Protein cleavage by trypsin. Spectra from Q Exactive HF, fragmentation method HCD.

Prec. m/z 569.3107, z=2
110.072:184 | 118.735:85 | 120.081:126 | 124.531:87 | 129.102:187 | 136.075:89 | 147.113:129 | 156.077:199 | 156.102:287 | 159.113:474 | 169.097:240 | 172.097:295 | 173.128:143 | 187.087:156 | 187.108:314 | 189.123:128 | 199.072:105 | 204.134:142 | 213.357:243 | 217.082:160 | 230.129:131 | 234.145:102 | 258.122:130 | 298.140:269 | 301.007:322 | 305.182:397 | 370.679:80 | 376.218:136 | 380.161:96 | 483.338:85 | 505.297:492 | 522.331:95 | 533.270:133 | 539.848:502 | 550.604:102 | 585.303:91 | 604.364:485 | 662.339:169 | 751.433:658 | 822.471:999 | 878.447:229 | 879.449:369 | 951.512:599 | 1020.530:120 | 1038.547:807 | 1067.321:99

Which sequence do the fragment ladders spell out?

The precursor appears at m/z 569.3107 with charge 2+; its neutral mass is 1136.607 Da.

y-ion series, C-terminus onward, starting at 19.018 (water plus a proton):
y1 147.113: +128.095 = K
y2 204.134: +57.021 = G
y3 305.182: +101.048 = T
y(n) 505.297: +200.115 = possibly L/I + S, or T + V (order not shown)
y(n) 604.364: +99.067 = V
y(n) 751.433: +147.069 = F
y(n) 822.471: +71.038 = A
y(n) 951.512: +129.041 = E
y(n) 1038.547: +87.035 = S
Whole peptide (MH+) minus the last y ion: 99.07 = V

Reading, N- to C-terminus: VSEAFV[200.115 Da]TGK (unresolved stretches are given as masses).

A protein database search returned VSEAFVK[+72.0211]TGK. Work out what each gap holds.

K[+72.0211] accounts for the 200.115 gap (calc. 200.116).
The whole peptide comes to 1136.608 Da, against 1136.607 measured.

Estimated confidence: 90%
Fragment assignments: 147.113 (y(1)) | 204.134 (y(2)) | 305.182 (y(3)) | 505.297 (y(4)) | 604.364 (y(5)) | 751.433 (y(6)) | 376.218 (y(6)^2+) | 822.471 (y(7)) | 951.512 (y(8)) | 1038.547 (y(9)) | 187.108 (b(2)) | 129.102 (y(1)-H2O) | 1020.530 (y(9)-H2O) | 169.097 (b(2)-H2O) | 298.140 (b(3)-H2O) | 159.113 (a(2)) | 199.072 (int. SE-H2O) | 217.082 (int. SE) | 120.081 (immonium F)